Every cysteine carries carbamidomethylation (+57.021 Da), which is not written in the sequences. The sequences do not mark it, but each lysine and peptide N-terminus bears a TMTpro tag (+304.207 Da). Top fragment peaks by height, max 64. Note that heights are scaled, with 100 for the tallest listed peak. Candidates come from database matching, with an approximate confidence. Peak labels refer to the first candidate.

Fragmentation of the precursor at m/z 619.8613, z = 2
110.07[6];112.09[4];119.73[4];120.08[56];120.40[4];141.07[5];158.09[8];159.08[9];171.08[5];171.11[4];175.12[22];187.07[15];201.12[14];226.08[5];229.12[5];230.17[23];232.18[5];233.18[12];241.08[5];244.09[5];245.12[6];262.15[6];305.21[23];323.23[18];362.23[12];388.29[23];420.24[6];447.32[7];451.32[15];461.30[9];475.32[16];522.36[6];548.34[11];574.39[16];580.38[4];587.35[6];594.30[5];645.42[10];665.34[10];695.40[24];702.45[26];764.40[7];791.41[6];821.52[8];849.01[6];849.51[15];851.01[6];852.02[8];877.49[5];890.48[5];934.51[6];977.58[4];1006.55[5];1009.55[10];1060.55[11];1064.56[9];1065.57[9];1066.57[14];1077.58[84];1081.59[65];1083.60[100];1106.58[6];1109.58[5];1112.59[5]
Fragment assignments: y1 +R at 175.12, y2 +S at 262.15, y5 +GFQ at 594.30, y6 +A at 665.34, y7 +V at 764.40, y8 +L at 877.49, b1 +G at 362.23, b2 +L at 475.32, b3 +V at 574.39, b4 +A at 645.42, b5 +G at 702.45, b6 +F at 849.51, b7 +Q at 977.58, y1-NH3 at 158.09, y2-NH3 at 245.12, a2 at 447.32, a6 at 821.52, imm R-NH3 at 112.09, imm F at 120.08, whole tag at 305.21
Matches:
1. GLVAGFQSR (0.99)
Mods: only the fixed ones
Calculated mass: 1237.7104 Da
Mass error: -1.9 ppm
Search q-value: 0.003
Organism: Homo sapiens
Observed mass: 1237.708 Da
Order not shown by the fragments: none

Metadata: The sample was sourced from Homo sapiens. The proteins had been digested by trypsin. The mass spectrometer used was Orbitrap Exploris 480, with HCD as the fragmentation method.